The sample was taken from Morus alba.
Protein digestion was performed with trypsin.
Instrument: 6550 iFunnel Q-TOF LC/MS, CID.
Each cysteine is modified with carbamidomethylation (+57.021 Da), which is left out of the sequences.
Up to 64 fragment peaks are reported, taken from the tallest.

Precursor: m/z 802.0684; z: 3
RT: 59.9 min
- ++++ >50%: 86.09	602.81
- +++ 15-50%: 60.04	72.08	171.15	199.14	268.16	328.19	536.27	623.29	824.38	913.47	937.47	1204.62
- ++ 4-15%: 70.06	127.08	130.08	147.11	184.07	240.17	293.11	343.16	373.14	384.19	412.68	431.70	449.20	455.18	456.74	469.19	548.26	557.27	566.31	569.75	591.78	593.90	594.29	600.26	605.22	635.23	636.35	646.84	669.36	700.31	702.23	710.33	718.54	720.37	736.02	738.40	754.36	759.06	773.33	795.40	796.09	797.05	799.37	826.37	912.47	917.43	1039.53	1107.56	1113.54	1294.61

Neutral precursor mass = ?
It is 2403.183 Da, since (m/z − 1.00728) × 3 gives that value.

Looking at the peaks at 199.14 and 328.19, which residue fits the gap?
It works out to 129.05, which fits glutamate (E) (residue mass 129.04).

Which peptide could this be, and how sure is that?
VVEVNEELNSSPGLINSSPYEK (confident, 99%)

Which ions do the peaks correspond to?
- 60.04: immonium S
- 70.06: immonium P
- 72.08: immonium V
- 86.09: immonium L/I
- 130.08: y1-NH3
- 171.15: a2
- 199.14: b2
- 328.19: b3
- 343.16: internal-EVN
- 373.14: internal-NEE
- 536.27: y4
- 602.81: y11++
- 710.33: y6
- 736.02: y20+++
- 799.37: b7
- 824.38: y7
- 912.47: b8
- 937.47: y8
- 1107.56: y10
- 1113.54: b10
- 1204.62: y11